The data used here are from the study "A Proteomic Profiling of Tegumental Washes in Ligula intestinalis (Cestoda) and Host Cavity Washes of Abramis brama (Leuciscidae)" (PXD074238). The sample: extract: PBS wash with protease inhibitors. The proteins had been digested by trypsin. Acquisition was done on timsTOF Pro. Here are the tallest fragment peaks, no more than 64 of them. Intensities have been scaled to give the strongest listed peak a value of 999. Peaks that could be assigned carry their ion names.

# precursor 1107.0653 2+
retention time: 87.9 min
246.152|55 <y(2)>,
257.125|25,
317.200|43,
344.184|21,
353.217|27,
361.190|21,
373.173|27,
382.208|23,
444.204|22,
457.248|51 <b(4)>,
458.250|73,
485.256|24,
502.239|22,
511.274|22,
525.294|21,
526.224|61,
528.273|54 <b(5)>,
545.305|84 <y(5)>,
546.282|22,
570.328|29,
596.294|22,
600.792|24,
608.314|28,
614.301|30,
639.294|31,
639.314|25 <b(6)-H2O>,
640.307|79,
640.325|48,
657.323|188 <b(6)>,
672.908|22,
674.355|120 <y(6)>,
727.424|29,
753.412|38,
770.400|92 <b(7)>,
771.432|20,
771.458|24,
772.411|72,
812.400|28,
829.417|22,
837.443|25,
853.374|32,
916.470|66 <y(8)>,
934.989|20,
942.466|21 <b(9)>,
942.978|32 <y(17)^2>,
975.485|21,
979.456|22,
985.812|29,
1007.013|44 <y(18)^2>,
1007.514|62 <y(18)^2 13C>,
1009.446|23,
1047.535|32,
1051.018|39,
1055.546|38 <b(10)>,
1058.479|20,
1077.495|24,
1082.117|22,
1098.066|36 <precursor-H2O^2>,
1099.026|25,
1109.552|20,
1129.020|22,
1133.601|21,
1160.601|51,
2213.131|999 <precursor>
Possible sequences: {"LSQQAELGDILEEIEDLAAR": 0.99}
PTMs: none; Calculated mass: 2212.1223 Da; Error: -2.8 ppm; Matched intensity: 58%; Bond coverage: 12 of 19; Order not fixed by the main ion series: L1-S2, G8-D9, L11-E12, E13-I14, D16-A18, A19-R20